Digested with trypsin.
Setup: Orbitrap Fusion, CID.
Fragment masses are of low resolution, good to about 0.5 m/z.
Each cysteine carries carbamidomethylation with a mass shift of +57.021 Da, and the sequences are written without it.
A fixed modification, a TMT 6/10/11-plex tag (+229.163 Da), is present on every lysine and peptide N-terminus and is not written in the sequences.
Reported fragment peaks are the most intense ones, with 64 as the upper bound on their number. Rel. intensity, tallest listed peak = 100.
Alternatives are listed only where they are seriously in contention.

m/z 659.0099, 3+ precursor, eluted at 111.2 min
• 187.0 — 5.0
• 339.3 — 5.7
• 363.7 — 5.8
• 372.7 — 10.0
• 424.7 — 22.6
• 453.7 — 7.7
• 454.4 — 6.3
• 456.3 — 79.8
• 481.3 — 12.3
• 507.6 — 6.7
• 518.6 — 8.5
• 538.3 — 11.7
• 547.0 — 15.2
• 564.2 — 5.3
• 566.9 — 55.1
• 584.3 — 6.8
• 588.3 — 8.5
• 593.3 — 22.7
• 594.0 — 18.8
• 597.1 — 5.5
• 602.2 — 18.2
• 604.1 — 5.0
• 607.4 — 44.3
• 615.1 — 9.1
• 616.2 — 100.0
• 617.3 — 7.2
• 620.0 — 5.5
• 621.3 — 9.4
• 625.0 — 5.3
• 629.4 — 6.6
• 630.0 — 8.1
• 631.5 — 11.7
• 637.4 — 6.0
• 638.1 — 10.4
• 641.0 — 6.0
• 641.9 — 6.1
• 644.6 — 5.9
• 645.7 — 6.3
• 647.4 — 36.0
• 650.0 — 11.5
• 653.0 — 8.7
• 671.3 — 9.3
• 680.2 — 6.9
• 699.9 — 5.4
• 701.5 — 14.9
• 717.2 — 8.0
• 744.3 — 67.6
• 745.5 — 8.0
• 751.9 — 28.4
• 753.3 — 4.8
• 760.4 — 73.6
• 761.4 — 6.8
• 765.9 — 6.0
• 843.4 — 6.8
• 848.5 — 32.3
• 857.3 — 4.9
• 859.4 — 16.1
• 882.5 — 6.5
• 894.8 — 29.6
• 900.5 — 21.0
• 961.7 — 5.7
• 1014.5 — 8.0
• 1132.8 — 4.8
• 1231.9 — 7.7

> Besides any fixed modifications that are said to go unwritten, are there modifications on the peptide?
Yes. What should be reported: oxidation on M5.

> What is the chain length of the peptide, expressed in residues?
Its length is 15 residues.

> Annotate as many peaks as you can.
- y4, 456.3
- y5 +C, 616.2
- y6 +Q, 744.3
- y6(2+), 372.7
- y7 +V, 843.4
- y8 +G, 900.5
- y9 +N, 1014.5
- y10(2+) +L, 564.2
- y11(2+) +M[Oxidation], 638.1
- b3 +MLN, 588.3
- b4 +I, 701.5
- b5 +M[Oxidation], 848.5
- b5(2+), 424.7
- b6(2+) +L, 481.3
- b7(2+) +N, 538.3
- b8(2+) +G, 566.9
- b11(2+) +VQC, 760.4
- y8-H2O, 882.5
- b9-H2O(2+), 607.4
- b10-H2O(2+), 671.3
- parent-H2O(3+), 653.0
- y5 iso1, 617.3
- y6 iso1, 745.5

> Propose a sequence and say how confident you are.
MLNIM[Oxidation]LNGVQCPPSR (90%); or M[Oxidation]LNIMLNGVQCPPSR (5%)

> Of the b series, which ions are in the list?
b3, b4, b5, b6, b7, b8 and b11.

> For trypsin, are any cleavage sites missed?
Missed sites: 0.

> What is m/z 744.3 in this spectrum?
At m/z 744.3 the ion is y6, which denotes the last 6 residues (QCPPSR), charge 1+.

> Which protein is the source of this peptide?
Ribonuclease TUDOR 1 (PAPYR_394, A0ABQ8UVL2), residues 193 to 207.